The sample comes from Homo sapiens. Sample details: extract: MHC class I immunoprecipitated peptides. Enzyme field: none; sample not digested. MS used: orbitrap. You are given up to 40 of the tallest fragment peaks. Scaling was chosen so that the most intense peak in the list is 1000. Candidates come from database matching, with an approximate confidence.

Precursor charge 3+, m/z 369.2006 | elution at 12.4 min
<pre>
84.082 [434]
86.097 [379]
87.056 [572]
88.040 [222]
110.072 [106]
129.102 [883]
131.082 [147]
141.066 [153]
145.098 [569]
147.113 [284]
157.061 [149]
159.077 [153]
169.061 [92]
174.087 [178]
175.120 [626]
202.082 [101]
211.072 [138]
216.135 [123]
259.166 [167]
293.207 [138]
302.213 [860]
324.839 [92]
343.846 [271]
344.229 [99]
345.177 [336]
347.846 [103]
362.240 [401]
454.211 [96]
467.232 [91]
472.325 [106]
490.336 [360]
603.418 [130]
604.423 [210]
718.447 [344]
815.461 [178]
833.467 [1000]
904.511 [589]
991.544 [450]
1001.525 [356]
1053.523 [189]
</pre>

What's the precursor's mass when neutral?
1104.580 Da, where the mass equals 3 times (m/z − 1.00728).

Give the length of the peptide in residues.
10 residues.

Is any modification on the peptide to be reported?
Modifications to report: none.

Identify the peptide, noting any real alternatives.
NSADDIKSKK
Est. probability: 99%

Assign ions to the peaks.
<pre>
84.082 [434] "K-NH3 immonium"
86.097 [379] "L/I immonium"
87.056 [572] "a1"
88.040 [222] "D immonium"
110.072 [106] "none"
129.102 [883] "y1-H2O"
131.082 [147] "internal SA-CO"
141.066 [153] "internal SA-H2O"
145.098 [569] "none"
147.113 [284] "y1"
157.061 [149] "none"
159.077 [153] "internal SA"
169.061 [92] "none"
174.087 [178] "a2"
175.120 [626] "none"
202.082 [101] "b2"
211.072 [138] "none"
216.135 [123] "internal KS"
259.166 [167] "none"
293.207 [138] "y5-H2O++"
302.213 [860] "y5++"
324.839 [92] "none"
343.846 [271] "none"
344.229 [99] "y3-H2O"
345.177 [336] "none"
347.846 [103] "none"
362.240 [401] "y3"
454.211 [96] "none"
467.232 [91] "none"
472.325 [106] "y4-H2O"
490.336 [360] "y4"
603.418 [130] "y5"
604.423 [210] "none"
718.447 [344] "y6"
815.461 [178] "y7-H2O"
833.467 [1000] "y7"
904.511 [589] "y8"
991.544 [450] "y9"
1001.525 [356] "none"
1053.523 [189] "none"
</pre>

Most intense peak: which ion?
The ion y7 accounts for m/z 833.467: the last 7 residues (DDIKSKK), charge 1+.

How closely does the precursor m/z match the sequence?
The theoretical value, m/z 369.1998, yields a relative error of +2.2 ppm.

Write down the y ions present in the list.
y1, y3, y4, y5, y6, y7, y8 and y9.

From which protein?
Chromobox protein homolog 5 (CBX5, P45973), residues 96 to 105.